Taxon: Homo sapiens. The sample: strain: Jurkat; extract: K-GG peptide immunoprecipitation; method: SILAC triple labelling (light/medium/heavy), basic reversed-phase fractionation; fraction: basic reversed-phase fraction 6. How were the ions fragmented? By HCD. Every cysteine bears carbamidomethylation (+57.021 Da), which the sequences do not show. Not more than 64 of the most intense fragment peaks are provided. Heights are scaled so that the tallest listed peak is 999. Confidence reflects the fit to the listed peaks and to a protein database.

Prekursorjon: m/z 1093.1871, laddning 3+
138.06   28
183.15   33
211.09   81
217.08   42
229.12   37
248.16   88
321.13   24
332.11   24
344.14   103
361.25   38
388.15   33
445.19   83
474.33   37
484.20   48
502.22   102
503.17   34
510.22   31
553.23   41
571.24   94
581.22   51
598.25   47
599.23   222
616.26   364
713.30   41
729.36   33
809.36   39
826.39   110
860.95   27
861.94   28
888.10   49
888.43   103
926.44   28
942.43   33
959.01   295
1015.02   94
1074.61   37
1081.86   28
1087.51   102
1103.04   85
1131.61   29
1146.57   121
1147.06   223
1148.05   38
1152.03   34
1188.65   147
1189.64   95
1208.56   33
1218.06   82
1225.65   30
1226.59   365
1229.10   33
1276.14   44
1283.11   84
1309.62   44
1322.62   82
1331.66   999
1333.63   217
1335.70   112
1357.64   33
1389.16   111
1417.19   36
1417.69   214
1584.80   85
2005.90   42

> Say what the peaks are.
  1074.61 y9
  1131.61 y10 +G
  1188.65 y11 +G
  1335.70 y12 +F
  860.95 y15(2+) +HTF
  959.01 y17(2+) +PV
  1103.04 y19(2+) +CQ
  1146.57 y20(2+) +S
  1226.59 y21(2+) +C
  1283.11 y22(2+) +I
  1331.66 y23(2+) +P
  1417.19 y25(2+) +GN
  229.12 b2 +LD
  344.14 b3 +D
  445.19 b4 +T
  502.22 b5 +G
  616.26 b6 +N
  713.30 b7 +P
  826.39 b8 +I
  1218.06 y21-17(2+)
  1322.62 y23-18(2+)
  484.20 b5-18
  598.25 b6-18
  599.23 b6-17
  809.36 b8-17
  1087.51 p-17(3+)
  217.08 internal DT
  332.11 internal DDT
  388.15 internal DTGN
  1147.06 y20(2+) 13C

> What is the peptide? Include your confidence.
LDDTGNPICSCQPVHTFFGGPTCKLLTKN (secure, 99%)

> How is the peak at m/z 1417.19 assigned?
m/z 1417.19 is labelled y25(2+), which refers to the last 25 residues (GNPICSCQPVHTFFGGPTCKLLTKN), charge 2+.

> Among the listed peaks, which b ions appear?
b2, b3, b4, b5, b6, b7 and b8.